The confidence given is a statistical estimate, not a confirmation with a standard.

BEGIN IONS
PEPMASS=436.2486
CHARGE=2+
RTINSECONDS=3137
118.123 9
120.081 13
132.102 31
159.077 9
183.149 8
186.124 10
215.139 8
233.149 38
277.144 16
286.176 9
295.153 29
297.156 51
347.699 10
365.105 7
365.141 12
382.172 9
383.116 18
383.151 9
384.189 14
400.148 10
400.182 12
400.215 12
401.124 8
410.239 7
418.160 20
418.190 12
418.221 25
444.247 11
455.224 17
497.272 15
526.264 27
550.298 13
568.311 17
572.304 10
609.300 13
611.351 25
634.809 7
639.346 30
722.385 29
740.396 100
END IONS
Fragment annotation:
y1	132.102
y2	233.149
b4	410.239
b5	497.272
b6	568.311
b7	639.346
b8	740.396
y2-H2O	215.139
y3-H2O	286.176
y5-H2O	444.247
y6-H2O	572.304
b6-H2O	550.298
b8-H2O	722.385
a2	183.149
a7	611.351
int. SA	159.077
int. PAQ	297.156
int. PAQS	384.189
int. PAQSA	455.224
int. PAQSAA	526.264
Match: LPAQSAATL
Reliability: 0.98
PTMs: none
Elemental formula: C38H66N10O13
Precursor mass error: +1.8 ppm
Explained intensity: 64%
Bond coverage: 5 of 8
Protein: Spectrin beta chain, non-erythrocytic 1 (SPTBN1, Q01082)
Location: 2180-2188

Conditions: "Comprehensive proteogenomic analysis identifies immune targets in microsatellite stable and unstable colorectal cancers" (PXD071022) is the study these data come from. Sample organism: Homo sapiens. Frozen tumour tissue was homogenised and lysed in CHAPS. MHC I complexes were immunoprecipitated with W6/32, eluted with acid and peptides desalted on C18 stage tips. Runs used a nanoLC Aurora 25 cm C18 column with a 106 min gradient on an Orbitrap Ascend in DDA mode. The sample: material: primary tumor tissue (rectum); clinical group: rectum adenocarcinoma; extract: HLA class I peptides (W6/32 immunoprecipitation). Which protease was used? None; the peptides were measured undigested. Instrument for these spectra: Orbitrap Ascend.